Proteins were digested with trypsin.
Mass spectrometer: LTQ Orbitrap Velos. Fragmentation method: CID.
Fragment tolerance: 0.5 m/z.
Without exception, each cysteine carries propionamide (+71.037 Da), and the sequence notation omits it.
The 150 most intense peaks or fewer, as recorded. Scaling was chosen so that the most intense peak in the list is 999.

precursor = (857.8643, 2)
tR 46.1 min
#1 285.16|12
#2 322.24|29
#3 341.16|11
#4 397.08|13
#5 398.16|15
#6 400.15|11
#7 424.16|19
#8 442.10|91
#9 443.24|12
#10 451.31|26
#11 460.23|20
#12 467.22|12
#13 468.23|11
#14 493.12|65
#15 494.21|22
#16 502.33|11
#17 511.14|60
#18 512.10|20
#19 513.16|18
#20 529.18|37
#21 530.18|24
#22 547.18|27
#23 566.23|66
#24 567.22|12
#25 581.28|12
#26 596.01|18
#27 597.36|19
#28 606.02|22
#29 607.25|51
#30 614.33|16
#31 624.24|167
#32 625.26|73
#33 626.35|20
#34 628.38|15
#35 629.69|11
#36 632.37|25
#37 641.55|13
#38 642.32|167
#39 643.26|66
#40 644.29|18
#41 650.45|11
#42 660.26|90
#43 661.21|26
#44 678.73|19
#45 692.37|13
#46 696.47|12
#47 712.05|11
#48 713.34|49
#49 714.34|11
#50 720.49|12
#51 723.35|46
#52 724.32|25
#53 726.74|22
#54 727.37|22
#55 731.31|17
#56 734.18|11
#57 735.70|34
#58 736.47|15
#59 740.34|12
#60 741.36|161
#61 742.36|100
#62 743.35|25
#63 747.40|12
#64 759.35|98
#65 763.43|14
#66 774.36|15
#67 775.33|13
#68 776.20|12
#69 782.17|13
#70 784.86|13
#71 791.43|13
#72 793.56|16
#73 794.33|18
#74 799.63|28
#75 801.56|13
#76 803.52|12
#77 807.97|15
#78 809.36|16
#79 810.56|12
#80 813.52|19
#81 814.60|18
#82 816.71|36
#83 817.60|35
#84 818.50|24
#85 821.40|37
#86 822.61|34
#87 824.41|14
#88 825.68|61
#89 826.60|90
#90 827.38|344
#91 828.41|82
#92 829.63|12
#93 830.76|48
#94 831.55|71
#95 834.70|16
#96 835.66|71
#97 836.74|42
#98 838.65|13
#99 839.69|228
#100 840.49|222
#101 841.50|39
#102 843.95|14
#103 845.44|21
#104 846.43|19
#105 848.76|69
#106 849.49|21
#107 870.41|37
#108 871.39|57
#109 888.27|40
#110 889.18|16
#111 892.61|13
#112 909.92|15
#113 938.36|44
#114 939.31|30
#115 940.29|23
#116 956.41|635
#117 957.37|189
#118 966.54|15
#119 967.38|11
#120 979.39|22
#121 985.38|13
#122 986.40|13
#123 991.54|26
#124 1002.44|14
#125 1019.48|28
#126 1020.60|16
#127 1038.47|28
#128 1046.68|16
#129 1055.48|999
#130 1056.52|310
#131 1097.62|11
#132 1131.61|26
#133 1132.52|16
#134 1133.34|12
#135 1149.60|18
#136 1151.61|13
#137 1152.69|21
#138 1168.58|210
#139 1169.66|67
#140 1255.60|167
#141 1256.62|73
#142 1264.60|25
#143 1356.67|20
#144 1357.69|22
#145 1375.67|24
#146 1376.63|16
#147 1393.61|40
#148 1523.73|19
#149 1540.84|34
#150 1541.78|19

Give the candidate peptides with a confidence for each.
EDNTSIVENM(ox)DEFR (very high)

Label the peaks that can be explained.
y(2) 322.24, b(4)-18 442.10, y(3) 451.31, b(4) 460.23, b(5)-18 529.18, b(5) 547.18, y(4) 566.23, y(4) iso1 567.22, a(6) 632.37, b(6)-18 642.32, b(6) 660.26, b(6) iso1 661.21, y(5) 713.34, y(5) iso1 714.34, b(7)-18 741.36, b(7) 759.35, y(6) 827.38, y(6) iso1 828.41, b(8)-18 870.41, b(8)-17 871.39, y(7)-18 938.36, y(7) 956.41, y(7) iso1 957.37, y(8)-17 1038.47, y(8) 1055.48, y(8) iso1 1056.52, y(9) 1168.58, y(9) iso1 1169.66, y(10) 1255.60, y(10) iso1 1256.62, b(11) 1264.60, b(12) 1393.61

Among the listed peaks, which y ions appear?
y2, y3, y4, y5, y6, y7, y8, y9 and y10.

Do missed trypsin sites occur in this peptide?
Count: 0.

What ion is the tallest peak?
For m/z 1055.48, the assignment is y(8): the last 8 residues (VENMDEFR), charge 1+.